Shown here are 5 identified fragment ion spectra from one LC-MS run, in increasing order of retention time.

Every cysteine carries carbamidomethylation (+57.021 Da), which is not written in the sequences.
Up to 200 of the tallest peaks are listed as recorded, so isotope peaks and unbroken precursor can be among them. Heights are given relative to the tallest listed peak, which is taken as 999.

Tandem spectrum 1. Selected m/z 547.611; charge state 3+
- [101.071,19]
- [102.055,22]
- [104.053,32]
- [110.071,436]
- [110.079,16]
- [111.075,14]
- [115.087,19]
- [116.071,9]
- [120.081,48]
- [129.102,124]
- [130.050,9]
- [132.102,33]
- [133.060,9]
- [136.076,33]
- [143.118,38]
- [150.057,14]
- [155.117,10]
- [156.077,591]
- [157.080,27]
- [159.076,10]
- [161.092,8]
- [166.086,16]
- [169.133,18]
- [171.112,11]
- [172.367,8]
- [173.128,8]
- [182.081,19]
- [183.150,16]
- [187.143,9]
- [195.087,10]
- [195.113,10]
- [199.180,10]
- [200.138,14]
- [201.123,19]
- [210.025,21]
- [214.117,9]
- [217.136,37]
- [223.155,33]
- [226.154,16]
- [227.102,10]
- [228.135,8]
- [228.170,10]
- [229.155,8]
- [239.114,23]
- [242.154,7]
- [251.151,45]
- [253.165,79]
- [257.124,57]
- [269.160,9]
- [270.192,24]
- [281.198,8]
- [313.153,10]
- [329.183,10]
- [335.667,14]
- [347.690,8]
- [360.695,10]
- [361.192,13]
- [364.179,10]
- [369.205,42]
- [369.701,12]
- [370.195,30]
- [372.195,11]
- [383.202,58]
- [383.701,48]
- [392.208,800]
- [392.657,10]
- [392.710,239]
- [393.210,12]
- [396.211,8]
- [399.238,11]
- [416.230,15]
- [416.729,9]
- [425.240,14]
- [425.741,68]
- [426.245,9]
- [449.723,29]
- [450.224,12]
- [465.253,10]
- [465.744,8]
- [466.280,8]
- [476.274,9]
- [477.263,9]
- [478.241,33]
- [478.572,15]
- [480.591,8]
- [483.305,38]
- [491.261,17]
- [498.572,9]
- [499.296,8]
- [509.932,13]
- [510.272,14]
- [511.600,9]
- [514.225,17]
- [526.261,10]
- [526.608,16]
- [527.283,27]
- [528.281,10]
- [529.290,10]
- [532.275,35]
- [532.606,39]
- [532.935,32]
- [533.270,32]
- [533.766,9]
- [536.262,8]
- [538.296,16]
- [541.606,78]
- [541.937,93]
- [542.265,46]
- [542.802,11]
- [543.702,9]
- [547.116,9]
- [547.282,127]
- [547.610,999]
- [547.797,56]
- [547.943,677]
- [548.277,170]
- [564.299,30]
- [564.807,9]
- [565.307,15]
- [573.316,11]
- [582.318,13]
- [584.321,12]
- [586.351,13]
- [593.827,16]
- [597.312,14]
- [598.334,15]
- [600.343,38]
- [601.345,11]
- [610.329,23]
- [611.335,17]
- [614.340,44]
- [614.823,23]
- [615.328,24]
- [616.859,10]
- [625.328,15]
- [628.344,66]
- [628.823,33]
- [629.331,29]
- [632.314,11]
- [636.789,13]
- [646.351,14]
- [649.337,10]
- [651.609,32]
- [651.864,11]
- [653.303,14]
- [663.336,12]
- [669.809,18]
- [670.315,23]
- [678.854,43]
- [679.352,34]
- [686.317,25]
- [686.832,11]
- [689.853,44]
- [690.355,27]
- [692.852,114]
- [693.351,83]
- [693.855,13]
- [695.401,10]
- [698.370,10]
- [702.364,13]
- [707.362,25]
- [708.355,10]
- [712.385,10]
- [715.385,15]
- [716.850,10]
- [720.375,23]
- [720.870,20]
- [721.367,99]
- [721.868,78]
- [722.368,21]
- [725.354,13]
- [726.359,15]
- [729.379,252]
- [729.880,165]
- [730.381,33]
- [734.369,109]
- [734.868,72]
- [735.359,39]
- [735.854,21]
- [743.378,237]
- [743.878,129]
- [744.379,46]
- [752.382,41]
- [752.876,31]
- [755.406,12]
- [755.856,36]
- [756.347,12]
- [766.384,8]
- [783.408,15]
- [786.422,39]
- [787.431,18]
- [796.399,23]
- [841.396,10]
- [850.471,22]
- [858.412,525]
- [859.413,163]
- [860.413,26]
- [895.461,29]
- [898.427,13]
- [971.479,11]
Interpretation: IRVNMEDLREQTH (99%)
Monoisotopic mass: 1639.8100 Da
Neutral mass: 1639.811 Da
Cleavage: one end was not made by the enzyme
What each peak is:
* 156.077 = y1 +H
* 257.124 = y2 +T
* 514.225 = y4 +EQ
* 335.667 = y5(2+) +R
* 783.408 = y6 +L
* 392.208 = y6(2+)
* 898.427 = y7 +D
* 449.723 = y7(2+)
* 636.789 = y10(2+) +NME
* 686.317 = y11(2+) +V
* 270.192 = b2 +IR
* 483.305 = b4 +VN
* 242.154 = b4(2+)
* 614.340 = b5 +M
* 743.378 = b6 +E
* 372.195 = b6(2+)
* 858.412 = b7 +D
* 564.299 = b9(2+) +LR
* 628.823 = b10(2+) +E
* 692.852 = b11(2+) +Q
* 239.114 = y2-18
* 653.303 = y5-17
* 766.384 = y6-17
* 383.202 = y6-18(2+)
* 755.856 = y12-17(2+)
* 253.165 = b2-17
* 466.280 = b4-17
* 597.312 = b5-17
* 726.359 = b6-17
* 841.396 = b7-17
* 734.369 = b12-18(2+)
* 586.351 = a5
* 541.606 = prec-18(3+)
* 541.937 = prec-17(3+)
* 547.610 = prec(3+)
* 214.117 = internal VN
* 101.071 = Q immonium
* 102.055 = E immonium
* 104.053 = M immonium
* 110.071 = H immonium
* 111.075 = H immonium 13C
* 157.080 = y1 13C
* 383.701 = y6-18(2+) 13C
* 392.710 = y6(2+) 13C
* 393.210 = y6(2+) 13C2
* 450.224 = y7(2+) 13C
* 547.943 = prec(3+) 13C
* 548.277 = prec(3+) 13C2
* 629.331 = b10(2+) 13C
* 693.351 = b11(2+) 13C
* 693.855 = b11(2+) 13C2
* 734.868 = b12-18(2+) 13C
* 744.379 = b6 13C
* 859.413 = b7 13C
* 860.413 = b7 13C2

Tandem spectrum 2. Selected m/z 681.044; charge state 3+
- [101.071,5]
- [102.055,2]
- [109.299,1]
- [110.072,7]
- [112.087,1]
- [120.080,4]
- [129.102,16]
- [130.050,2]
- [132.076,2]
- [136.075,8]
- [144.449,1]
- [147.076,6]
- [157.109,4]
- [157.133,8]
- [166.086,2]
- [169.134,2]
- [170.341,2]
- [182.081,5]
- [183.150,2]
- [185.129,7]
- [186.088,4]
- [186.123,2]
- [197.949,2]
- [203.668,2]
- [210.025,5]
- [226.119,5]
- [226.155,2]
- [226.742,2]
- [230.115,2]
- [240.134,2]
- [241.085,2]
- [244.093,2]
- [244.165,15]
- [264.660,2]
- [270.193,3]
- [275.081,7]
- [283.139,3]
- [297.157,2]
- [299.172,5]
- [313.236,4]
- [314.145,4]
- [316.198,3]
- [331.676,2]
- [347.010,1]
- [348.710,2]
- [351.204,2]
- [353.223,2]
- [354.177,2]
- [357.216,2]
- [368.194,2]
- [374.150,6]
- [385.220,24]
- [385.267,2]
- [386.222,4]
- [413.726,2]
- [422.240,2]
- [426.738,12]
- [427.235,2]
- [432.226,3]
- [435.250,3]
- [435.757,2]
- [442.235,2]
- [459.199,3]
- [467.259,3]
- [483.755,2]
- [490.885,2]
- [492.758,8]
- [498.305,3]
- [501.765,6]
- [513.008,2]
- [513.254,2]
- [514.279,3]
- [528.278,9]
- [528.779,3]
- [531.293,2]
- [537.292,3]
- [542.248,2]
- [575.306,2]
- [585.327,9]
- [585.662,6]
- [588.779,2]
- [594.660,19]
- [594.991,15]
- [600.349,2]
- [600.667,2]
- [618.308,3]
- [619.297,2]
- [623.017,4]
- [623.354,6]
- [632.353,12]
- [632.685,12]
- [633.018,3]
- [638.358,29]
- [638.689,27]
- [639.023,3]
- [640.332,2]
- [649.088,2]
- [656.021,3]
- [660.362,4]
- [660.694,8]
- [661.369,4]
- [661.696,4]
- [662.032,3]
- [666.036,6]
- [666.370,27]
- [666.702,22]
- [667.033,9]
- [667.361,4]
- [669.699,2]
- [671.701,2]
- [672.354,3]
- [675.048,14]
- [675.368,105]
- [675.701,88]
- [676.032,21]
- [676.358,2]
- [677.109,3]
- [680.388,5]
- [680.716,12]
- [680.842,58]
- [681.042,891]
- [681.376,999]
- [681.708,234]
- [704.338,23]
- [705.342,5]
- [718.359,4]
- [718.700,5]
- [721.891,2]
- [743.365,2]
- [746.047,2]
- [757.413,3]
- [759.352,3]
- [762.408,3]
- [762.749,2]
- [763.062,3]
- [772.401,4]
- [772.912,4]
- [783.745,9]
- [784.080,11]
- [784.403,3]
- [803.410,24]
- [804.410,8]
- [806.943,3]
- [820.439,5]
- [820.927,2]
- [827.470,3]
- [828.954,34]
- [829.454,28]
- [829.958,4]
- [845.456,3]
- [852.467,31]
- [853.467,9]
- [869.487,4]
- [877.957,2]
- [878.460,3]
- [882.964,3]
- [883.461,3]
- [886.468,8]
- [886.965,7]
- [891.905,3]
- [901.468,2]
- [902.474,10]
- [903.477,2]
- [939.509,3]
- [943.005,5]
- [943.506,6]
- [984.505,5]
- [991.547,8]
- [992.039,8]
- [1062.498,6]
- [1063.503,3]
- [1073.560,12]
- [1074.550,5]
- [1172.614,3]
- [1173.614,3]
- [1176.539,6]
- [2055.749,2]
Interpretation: RLDLTGTSGTAVPARREIQ (99%)
Monoisotopic mass: 2040.1076 Da
Neutral mass: 2040.110 Da
Cleavage: one end was not made by the enzyme
What each peak is:
* 147.076 = y1 +Q
* 351.204 = y5(2+)
* 869.487 = y7 +PA
* 435.250 = y7(2+)
* 721.891 = y14(2+)
* 772.401 = y15(2+) +T
* 828.954 = y16(2+) +L
* 886.468 = y17(2+) +D
* 943.005 = y18(2+) +L
* 270.193 = b2 +RL
* 385.220 = b3 +D
* 498.305 = b4 +L
* 757.413 = b7 +TGT
* 901.468 = b9 +SG
* 501.765 = b10(2+) +T
* 1073.560 = b11 +A
* 537.292 = b11(2+)
* 1172.614 = b12 +V
* 130.050 = y1-17
* 528.278 = y4-17
* 852.467 = y7-17
* 426.738 = y7-17(2+)
* 820.439 = y16-17(2+)
* 877.957 = y17-17(2+)
* 368.194 = b3-17
* 638.358 = b6-18
* 413.726 = b8-18(2+)
* 883.461 = b9-18
* 442.235 = b9-18(2+)
* 984.505 = b10-18
* 492.758 = b10-18(2+)
* 882.964 = b17-17(2+)
* 939.509 = b18-17(2+)
* 675.048 = prec-18(3+)
* 675.368 = prec-17(3+)
* 681.042 = prec(3+)
* 230.115 = internal GTA
* 101.071 = Q immonium
* 102.055 = E immonium
* 112.087 = R-17 immonium
* 386.222 = b3 13C
* 427.235 = y7-17(2+) 13C
* 675.701 = prec-17(3+) 13C
* 676.032 = prec-17(3+) 13C2
* 681.376 = prec(3+) 13C
* 681.708 = prec(3+) 13C2
* 829.454 = y16(2+) 13C
* 829.958 = y16(2+) 13C2
* 853.467 = y7-17 13C
* 878.460 = y17-17(2+) 13C
* 886.965 = y17(2+) 13C
* 943.506 = y18(2+) 13C
* 1173.614 = b12 13C

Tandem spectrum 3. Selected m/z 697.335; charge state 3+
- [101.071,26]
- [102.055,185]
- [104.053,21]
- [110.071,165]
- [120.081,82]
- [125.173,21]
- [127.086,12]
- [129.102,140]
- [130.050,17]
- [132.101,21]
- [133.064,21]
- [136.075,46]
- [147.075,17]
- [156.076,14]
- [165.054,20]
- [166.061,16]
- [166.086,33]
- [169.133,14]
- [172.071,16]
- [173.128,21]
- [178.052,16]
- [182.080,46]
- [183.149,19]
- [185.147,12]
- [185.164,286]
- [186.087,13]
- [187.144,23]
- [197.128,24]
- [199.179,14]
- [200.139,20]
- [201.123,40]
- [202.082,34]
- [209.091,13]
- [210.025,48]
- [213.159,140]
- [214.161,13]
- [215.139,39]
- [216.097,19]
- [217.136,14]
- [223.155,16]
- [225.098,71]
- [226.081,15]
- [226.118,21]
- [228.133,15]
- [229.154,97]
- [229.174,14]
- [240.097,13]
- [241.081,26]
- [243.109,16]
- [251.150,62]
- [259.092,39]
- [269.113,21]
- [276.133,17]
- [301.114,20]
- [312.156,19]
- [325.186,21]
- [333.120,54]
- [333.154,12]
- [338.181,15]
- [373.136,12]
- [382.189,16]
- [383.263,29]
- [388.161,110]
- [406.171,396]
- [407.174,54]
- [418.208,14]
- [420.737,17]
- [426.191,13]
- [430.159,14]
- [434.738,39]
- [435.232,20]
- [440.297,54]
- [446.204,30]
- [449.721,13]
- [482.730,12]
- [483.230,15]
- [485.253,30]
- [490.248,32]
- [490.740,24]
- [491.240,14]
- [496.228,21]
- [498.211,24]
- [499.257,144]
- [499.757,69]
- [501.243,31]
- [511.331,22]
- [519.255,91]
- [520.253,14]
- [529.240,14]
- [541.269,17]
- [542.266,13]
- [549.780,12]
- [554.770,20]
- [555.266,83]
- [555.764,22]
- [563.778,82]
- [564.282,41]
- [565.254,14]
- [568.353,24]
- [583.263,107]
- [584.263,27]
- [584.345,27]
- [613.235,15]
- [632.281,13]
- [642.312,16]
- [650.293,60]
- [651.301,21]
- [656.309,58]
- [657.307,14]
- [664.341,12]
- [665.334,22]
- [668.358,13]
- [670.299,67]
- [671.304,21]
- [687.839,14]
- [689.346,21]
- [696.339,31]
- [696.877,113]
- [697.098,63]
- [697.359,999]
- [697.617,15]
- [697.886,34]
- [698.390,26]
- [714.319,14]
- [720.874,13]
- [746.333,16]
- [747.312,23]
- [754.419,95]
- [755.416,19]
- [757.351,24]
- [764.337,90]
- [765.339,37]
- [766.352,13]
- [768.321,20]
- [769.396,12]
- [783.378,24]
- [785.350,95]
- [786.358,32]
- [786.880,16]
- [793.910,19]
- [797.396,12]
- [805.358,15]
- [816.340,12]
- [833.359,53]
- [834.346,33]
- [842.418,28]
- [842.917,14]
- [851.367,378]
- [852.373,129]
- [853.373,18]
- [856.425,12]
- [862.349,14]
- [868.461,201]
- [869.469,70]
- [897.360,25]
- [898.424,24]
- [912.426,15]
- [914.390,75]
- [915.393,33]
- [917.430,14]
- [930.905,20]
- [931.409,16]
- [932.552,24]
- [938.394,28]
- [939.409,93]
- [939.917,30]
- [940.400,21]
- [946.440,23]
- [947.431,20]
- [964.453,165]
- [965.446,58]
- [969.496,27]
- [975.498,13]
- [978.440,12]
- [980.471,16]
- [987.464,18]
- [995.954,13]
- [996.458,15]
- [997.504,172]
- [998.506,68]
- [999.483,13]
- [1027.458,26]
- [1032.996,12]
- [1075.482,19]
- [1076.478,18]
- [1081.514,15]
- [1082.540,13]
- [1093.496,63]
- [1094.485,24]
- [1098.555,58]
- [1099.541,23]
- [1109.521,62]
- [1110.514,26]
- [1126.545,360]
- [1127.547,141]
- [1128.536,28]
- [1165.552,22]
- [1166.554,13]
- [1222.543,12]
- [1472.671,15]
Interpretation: VLARAGEGNEEISNMIHSY (99%)
Monoisotopic mass: 2088.9899 Da
Neutral mass: 2088.983 Da
Cleavage: one end was not made by the enzyme
What each peak is:
* 182.080 = y1 +Y
* 269.113 = y2 +S
* 406.171 = y3 +H
* 519.255 = y4 +I
* 650.293 = y5 +M
* 764.337 = y6 +N
* 851.367 = y7 +S
* 426.191 = y7(2+)
* 964.453 = y8 +I
* 482.730 = y8(2+)
* 1093.496 = y9 +E
* 1222.543 = y10 +E
* 213.159 = b2 +VL
* 440.297 = b4 +AR
* 511.331 = b5 +A
* 568.353 = b6 +G
* 754.419 = b8 +EG
* 868.461 = b9 +N
* 434.738 = b9(2+)
* 997.504 = b10 +E
* 499.257 = b10(2+)
* 1126.545 = b11 +E
* 563.778 = b11(2+)
* 388.161 = y3-18
* 501.243 = y4-18
* 632.281 = y5-18
* 746.333 = y6-18
* 747.312 = y6-17
* 833.359 = y7-18
* 834.346 = y7-17
* 946.440 = y8-18
* 947.431 = y8-17
* 1075.482 = y9-18
* 930.905 = y17-17(2+)
* 980.471 = b10-17
* 490.248 = b10-18(2+)
* 490.740 = b10-17(2+)
* 1109.521 = b11-17
* 554.770 = b11-18(2+)
* 555.266 = b11-17(2+)
* 185.164 = a2
* 1098.555 = a11
* 172.071 = internal GN
* 173.128 = internal IS-28
* 201.123 = internal IS
* 202.082 = internal SN
* 223.155 = internal IH-28
* 225.098 = internal HS
* 241.081 = internal EE-18
* 251.150 = internal IH
* 259.092 = internal EE
* 301.114 = internal EGN
* 333.120 = internal SNM
* 338.181 = internal IHS
* 373.136 = internal NEE
* 382.189 = internal MIH
* 430.159 = internal EGNE
* 446.204 = internal ISNM
* 102.055 = E immonium
* 104.053 = M immonium
* 110.071 = H immonium
* 136.075 = Y immonium
* 214.161 = b2 13C
* 407.174 = y3 13C
* 491.240 = b10-17(2+) 13C
* 499.757 = b10(2+) 13C
* 520.253 = y4 13C
* 555.764 = b11-17(2+) 13C
* 564.282 = b11(2+) 13C
* 651.301 = y5 13C
* 755.416 = b8 13C
* 765.339 = y6 13C
* 852.373 = y7 13C
* 853.373 = y7 13C2
* 869.469 = b9 13C
* 931.409 = y17-17(2+) 13C
* 998.506 = b10 13C
* 1076.478 = y9-18 13C
* 1127.547 = b11 13C

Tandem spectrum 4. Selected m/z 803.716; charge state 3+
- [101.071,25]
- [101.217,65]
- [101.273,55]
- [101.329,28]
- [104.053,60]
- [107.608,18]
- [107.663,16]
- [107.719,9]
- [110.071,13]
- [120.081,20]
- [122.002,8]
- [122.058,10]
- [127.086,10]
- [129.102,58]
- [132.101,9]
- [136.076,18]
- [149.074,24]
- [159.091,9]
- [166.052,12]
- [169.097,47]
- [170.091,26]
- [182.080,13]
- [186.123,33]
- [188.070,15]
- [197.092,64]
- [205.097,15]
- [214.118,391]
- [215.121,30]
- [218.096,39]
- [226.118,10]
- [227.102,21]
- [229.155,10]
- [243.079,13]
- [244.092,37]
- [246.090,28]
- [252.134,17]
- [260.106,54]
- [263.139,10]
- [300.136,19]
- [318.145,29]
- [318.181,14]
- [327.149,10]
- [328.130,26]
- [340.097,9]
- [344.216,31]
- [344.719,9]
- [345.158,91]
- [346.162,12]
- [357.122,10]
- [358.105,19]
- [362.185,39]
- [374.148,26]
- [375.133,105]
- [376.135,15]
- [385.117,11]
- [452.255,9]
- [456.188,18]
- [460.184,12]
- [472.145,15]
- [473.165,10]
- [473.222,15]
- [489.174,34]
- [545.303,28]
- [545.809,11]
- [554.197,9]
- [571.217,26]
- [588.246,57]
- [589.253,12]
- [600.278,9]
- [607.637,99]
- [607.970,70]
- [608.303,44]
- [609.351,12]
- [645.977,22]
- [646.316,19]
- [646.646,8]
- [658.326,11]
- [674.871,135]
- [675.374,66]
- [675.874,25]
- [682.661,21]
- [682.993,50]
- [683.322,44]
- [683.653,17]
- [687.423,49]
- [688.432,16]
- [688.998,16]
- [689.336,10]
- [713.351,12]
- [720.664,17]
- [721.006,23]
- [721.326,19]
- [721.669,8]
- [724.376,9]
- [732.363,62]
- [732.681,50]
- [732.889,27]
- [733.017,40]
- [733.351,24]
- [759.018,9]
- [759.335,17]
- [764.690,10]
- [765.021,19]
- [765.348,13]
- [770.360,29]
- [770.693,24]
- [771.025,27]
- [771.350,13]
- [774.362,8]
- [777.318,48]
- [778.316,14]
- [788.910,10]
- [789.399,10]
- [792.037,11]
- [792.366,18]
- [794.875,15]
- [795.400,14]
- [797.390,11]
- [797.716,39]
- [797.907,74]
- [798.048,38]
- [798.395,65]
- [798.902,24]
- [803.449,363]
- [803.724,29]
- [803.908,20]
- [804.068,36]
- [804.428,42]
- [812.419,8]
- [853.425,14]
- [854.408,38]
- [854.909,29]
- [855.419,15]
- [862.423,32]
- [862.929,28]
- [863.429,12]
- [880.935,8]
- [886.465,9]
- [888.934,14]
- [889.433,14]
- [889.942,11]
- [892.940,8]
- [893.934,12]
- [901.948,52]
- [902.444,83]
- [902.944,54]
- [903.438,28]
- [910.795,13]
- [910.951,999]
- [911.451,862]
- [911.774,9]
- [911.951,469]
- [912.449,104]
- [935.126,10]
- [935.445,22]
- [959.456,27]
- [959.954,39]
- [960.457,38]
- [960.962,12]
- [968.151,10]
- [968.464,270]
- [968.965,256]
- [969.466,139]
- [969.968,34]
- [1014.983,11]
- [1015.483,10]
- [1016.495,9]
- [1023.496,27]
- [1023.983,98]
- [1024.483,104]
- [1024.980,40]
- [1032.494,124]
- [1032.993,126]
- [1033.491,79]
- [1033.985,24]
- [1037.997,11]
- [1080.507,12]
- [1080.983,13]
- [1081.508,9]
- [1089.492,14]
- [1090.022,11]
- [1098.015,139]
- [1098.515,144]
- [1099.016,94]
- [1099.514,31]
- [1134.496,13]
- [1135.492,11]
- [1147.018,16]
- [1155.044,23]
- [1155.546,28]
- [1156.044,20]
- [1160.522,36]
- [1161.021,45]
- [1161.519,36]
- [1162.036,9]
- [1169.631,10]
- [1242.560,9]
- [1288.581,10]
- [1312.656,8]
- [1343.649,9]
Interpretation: VNMQDPEMDMKSVTDRAARTL as its M+1 isotope (99%)
Monoisotopic mass: 2407.1294 Da
Neutral mass: 2408.126 Da (M+1 peak)
What each peak is:
* 132.101 = y1 +L
* 687.423 = y6
* 344.216 = y6(2+)
* 452.255 = y8(2+) +TD
* 545.303 = y10(2+) +SV
* 609.351 = y11(2+) +K
* 674.871 = y12(2+) +M
* 797.907 = y14(2+) +MD
* 862.423 = y15(2+) +E
* 910.951 = y16(2+) +P
* 968.464 = y17(2+) +D
* 1032.494 = y18(2+) +Q
* 1098.015 = y19(2+) +M
* 1155.044 = y20(2+) +N
* 770.360 = y20(3+)
* 214.118 = b2 +VN
* 345.158 = b3 +M
* 588.246 = b5 +QD
* 886.465 = y8-17
* 853.425 = y15-18(2+)
* 901.948 = y16-18(2+)
* 902.444 = y16-17(2+)
* 959.456 = y17-18(2+)
* 959.954 = y17-17(2+)
* 1023.496 = y18-18(2+)
* 1023.983 = y18-17(2+)
* 1089.492 = y19-17(2+)
* 197.092 = b2-17
* 327.149 = b3-18
* 328.130 = b3-17
* 456.188 = b4-17
* 571.217 = b5-17
* 186.123 = a2
* 218.096 = internal NM-28
* 227.102 = internal PE
* 244.092 = internal QD
* 246.090 = internal NM
* 260.106 = internal MQ
* 374.148 = internal NMQ
* 375.133 = internal MQD
* 473.165 = internal DPEM
* 489.174 = internal NMQD
* 101.071 = Q immonium
* 104.053 = M immonium
* 215.121 = b2 13C
* 344.719 = y6(2+) 13C
* 346.162 = b3 13C
* 376.135 = internal MQD 13C
* 545.809 = y10(2+) 13C
* 589.253 = b5 13C
* 675.374 = y12(2+) 13C
* 675.874 = y12(2+) 13C2
* 688.432 = y6 13C
* 770.693 = y20(3+) 13C
* 771.025 = y20(3+) 13C2
* 862.929 = y15(2+) 13C
* 863.429 = y15(2+) 13C2
* 902.944 = y16-17(2+) 13C
* 903.438 = y16-17(2+) 13C2
* 911.451 = y16(2+) 13C
* 911.951 = y16(2+) 13C2
* 912.449 = y16(2+) 13C3
* 960.457 = y17-17(2+) 13C
* 960.962 = y17-17(2+) 13C2
* 968.965 = y17(2+) 13C
* 969.466 = y17(2+) 13C2
* 969.968 = y17(2+) 13C3
* 1024.483 = y18-17(2+) 13C
* 1024.980 = y18-17(2+) 13C2
* 1032.993 = y18(2+) 13C
* 1033.491 = y18(2+) 13C2
* 1033.985 = y18(2+) 13C3
* 1098.515 = y19(2+) 13C
* 1099.016 = y19(2+) 13C2
* 1099.514 = y19(2+) 13C3
* 1155.546 = y20(2+) 13C
* 1156.044 = y20(2+) 13C2

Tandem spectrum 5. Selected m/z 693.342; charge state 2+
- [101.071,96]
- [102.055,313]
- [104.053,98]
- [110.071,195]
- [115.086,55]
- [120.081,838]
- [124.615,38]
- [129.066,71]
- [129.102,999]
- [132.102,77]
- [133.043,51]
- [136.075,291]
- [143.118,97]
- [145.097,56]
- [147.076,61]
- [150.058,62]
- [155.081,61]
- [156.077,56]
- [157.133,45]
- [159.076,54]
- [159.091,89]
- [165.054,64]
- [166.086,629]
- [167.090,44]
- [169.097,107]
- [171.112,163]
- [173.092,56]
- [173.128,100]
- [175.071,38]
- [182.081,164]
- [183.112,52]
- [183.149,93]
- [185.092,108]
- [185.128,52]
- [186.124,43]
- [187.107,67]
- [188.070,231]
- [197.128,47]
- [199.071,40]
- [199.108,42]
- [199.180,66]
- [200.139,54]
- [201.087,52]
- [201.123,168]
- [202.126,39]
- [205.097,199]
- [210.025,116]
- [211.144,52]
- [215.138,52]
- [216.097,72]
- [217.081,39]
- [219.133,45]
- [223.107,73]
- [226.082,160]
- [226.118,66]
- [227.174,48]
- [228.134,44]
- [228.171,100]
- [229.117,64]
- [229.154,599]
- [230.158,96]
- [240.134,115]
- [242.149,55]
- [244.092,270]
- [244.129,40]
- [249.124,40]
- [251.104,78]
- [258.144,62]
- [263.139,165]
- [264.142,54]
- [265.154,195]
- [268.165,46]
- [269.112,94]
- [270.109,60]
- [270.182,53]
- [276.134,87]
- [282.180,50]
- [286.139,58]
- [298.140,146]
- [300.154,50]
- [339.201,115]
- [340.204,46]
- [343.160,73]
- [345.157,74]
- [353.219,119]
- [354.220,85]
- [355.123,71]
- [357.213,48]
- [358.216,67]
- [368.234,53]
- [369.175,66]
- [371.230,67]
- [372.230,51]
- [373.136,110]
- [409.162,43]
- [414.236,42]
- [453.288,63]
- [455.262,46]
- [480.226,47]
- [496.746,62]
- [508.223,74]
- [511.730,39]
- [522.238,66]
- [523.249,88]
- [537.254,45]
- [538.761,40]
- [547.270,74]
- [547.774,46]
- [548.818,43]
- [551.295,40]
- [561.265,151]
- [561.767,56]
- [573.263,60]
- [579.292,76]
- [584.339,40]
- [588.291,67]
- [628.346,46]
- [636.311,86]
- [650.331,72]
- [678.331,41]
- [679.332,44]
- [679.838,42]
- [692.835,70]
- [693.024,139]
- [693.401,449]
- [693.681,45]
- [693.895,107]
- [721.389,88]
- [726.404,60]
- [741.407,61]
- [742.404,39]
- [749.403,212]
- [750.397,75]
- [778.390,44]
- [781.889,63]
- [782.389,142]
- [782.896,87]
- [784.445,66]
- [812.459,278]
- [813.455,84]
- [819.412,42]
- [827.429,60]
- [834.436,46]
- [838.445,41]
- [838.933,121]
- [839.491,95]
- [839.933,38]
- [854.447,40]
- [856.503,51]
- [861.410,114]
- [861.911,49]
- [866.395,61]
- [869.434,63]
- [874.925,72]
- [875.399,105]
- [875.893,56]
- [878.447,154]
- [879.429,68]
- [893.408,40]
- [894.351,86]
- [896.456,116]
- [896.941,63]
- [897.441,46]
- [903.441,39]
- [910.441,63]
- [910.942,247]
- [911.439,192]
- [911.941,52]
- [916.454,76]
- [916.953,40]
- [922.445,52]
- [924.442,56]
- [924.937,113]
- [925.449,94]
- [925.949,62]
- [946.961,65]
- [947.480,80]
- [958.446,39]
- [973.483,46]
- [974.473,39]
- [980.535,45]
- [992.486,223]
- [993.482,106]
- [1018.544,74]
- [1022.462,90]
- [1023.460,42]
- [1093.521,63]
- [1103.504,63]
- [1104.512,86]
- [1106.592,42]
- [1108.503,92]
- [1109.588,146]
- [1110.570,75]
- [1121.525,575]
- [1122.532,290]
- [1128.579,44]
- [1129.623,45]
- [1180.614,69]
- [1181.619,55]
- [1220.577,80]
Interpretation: VKGMYGIENEVF (99%)
Monoisotopic mass: 1384.6697 Da
Neutral mass: 1384.669 Da
Cleavage: one end was not made by the enzyme
What each peak is:
* 166.086 = y1 +F
* 265.154 = y2 +V
* 228.171 = b2 +VK
* 579.292 = b5 +GMY
* 636.311 = b6 +G
* 749.403 = b7 +I
* 878.447 = b8 +E
* 992.486 = b9 +N
* 496.746 = b9(2+)
* 1121.525 = b10 +E
* 561.265 = b10(2+)
* 1220.577 = b11 +V
* 211.144 = b2-17
* 268.165 = b3-17
* 861.410 = b8-17
* 974.473 = b9-18
* 1103.504 = b10-18
* 1104.512 = b10-17
* 300.154 = internal GIE
* 343.160 = internal NEV
* 355.123 = internal ENE-18
* 373.136 = internal ENE
* 480.226 = internal KGMY
* 102.055 = E immonium
* 104.053 = M immonium
* 120.081 = F immonium
* 136.075 = Y immonium
* 167.090 = y1 13C
* 561.767 = b10(2+) 13C
* 993.482 = b9 13C
* 1122.532 = b10 13C

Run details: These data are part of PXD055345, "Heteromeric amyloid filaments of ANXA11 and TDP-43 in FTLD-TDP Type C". Sample origin: Homo sapiens. Experimental condition: material: prefrontal cortex, sarkosyl-insoluble filament extract; clinical group: FTLD-TDP type C; extract: sarkosyl-insoluble, chymotrypsin digest; fraction: 4. Cleaved with chymotrypsin. Mass spectrometer Q Exactive Plus, fragmentation HCD.